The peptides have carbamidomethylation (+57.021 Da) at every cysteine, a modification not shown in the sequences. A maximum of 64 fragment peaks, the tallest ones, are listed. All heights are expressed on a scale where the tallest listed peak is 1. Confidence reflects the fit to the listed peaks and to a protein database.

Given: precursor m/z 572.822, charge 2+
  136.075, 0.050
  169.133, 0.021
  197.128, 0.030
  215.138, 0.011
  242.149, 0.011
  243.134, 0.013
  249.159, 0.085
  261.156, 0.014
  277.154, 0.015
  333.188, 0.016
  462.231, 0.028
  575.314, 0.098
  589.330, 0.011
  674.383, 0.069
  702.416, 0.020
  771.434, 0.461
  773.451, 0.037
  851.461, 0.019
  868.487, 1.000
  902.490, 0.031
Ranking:
1. YIPPVLEASR (high)
Modifications: none
Theoretical neutral mass: 1143.6288 Da
Matched intensity: 94%
Precursor neutral mass: 1143.629 Da
Residues whose order the peaks leave open: Y1-I2, A8-R10
Matched peaks:
y3 333.188
y4 462.231
y5 575.314
y6 674.383
y7 771.434
y8 868.487
b2 277.154
y8-NH3 851.461
a2 249.159
int PV-CO 169.133
int PV 197.128
int LE-CO 215.138
int LE 243.134
imm Y 136.075

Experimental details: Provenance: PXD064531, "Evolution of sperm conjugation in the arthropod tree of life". Spermatostyles microdissected from seminal vesicles, sperm removed, solubilised in Laemmli buffer, separated by SDS-PAGE into 4 slices, in-gel trypsin digestion; nanoLC C18 90 min gradient on Orbitrap Fusion Lumos, data-dependent top-20 CID MS/MS. Sample conditions: organism: Lepyronia quadrangularis; material: spermatostyles (pooled from several males); extract: SDS-PAGE gel slice, in-gel tryptic digest; fraction: gel slice 1. The proteins were cleaved with trypsin. These spectra were measured on Orbitrap Fusion Lumos.